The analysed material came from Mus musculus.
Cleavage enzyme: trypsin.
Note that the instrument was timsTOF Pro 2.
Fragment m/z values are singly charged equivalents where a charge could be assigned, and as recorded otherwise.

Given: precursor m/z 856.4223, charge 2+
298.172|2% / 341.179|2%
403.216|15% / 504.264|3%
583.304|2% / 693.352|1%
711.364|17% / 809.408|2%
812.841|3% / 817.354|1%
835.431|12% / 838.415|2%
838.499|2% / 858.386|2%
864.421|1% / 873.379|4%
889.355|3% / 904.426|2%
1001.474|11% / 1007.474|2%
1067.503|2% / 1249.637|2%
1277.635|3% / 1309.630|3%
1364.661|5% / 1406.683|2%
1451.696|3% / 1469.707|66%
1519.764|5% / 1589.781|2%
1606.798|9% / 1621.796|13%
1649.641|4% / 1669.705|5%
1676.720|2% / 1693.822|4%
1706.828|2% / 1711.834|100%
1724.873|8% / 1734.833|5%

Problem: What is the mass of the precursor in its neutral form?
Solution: (m/z − 1.00728) × 2 = 1710.830 Da.

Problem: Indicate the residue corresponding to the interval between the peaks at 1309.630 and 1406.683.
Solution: The difference is 97.053, which corresponds to proline (P), residue mass 97.053.

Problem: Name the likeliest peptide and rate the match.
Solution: LEPDKQPPDTSTPLSS [high, 99%]

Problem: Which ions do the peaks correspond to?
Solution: precursor at 1711.834, y(14) at 1469.707, b(6) at 711.364, y(4) at 403.216, y(10) at 1001.474, b(15) at 1606.798, b(14) at 1519.764, y(14)-18 at 1451.696, y(5) at 504.264, b(12) at 1309.630, b(5) at 583.304, internal PDK at 341.179, y(9) at 904.426, b(15)-17 at 1589.781, b(13) at 1406.683, b(6)-18 at 693.352

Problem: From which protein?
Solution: Distal membrane-arm assembly complex protein 2 (Dmac2, Q9D7K5), residues 243 to 258.

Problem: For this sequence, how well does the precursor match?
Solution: Error -0.7 ppm vs. calculated m/z 856.4229.

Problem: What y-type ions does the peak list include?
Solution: y4, y5, y9, y10 and y14.

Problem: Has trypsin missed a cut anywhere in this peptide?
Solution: 1; cleavage was missed after K5.